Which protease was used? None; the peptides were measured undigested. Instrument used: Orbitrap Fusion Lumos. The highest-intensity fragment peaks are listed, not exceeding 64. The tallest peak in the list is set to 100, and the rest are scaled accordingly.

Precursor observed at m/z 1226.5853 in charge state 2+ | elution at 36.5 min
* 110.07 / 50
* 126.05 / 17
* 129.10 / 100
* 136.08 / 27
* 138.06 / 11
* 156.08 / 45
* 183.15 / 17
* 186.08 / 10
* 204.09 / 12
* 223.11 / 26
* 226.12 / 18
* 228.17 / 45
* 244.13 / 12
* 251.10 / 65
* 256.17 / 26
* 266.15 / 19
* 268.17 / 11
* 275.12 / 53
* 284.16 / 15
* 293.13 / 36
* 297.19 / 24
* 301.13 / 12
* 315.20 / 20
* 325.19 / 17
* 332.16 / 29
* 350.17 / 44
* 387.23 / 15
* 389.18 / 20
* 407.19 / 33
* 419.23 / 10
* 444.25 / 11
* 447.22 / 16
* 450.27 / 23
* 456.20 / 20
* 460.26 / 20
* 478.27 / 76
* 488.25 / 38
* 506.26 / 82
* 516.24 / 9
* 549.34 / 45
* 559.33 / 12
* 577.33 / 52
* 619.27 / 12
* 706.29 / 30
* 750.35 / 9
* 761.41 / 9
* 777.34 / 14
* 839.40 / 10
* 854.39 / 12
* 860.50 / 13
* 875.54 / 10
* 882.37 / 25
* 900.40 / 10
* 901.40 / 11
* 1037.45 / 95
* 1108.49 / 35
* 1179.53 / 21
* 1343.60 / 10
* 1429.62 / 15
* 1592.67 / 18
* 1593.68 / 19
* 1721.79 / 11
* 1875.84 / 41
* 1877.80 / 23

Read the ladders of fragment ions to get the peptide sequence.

The neutral mass of the precursor (m/z 1226.5853, 2+) is 2451.156 Da.

From a start of water plus a proton (19.018), the y ions read from the C-terminal end:
y1 156.08: +137.06 = H
y2 293.13: +137.05 = H
y3 456.20: +163.07 = Y
y4 619.27: +163.07 = Y
y5 706.29: +87.02 = S
y6 777.34: +71.05 = A
y8 1037.45: +260.11 = a gap that may be L/I + M(+15.99), or P + Y (this step gives no order)
y9 1108.49: +71.04 = A
y10 1179.53: +71.04 = A
y12 1429.62: +250.09 = a gap that may be C + F, or S + Y (this step gives no order)
y13 1592.67: +163.05 = Y
Beyond the last y ion, up to the whole peptide (MH+): 859.49 = a gap that this step does not resolve

With a proton (1.007) as the starting point, the b ladder from the N-terminus reads:
b2 228.17: +227.16 = a gap that may be K + V (this step gives no order)
b3 315.20: +87.03 = S
b4 478.27: +163.07 = Y
b5 577.33: +99.06 = V
b7 761.41: +184.08 = a gap that may be P + S (this step gives no order)
b8 860.50: +99.09 = V

Together the steps give (227.16 Da)SYV(184.08 Da)VY(250.09 Da)AA(260.11 Da)ASYYHH, with each open stretch written as its mass.

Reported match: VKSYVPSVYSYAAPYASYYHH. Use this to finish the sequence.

VK weighs 227.163, for the gap of 227.16.
PS weighs 184.085, for the gap of 184.08.
SY weighs 250.095, for the gap of 250.09.
PY weighs 260.116, for the gap of 260.11.
Its calculated mass is 2451.154 Da, and the precursor gives 2451.156.

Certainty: near certain
Annotation: 110.07 immonium H | 136.08 immonium Y | 156.08 y(1) | 223.11 int(SY-CO) | 228.17 b(2) | 251.10 int(SY) | 266.15 int(VPS-H2O) | 275.12 y(2)-H2O | 284.16 int(VPS) | 293.13 y(2) | 297.19 b(3)-H2O | 301.13 int(YH) | 315.20 b(3) | 332.16 int(APY) | 350.17 int(SYV) | 447.22 int(SYVP) | 450.27 a(4) | 456.20 y(3) | 460.26 b(4)-H2O | 478.27 b(4) | 549.34 a(5) | 559.33 b(5)-H2O | 577.33 b(5) | 619.27 y(4) | 706.29 y(5) | 761.41 b(7) | 777.34 y(6) | 860.50 b(8) | 1037.45 y(8) | 1108.49 y(9) | 1179.53 y(10) | 1429.62 y(12) | 1592.67 y(13) | 1875.84 y(16)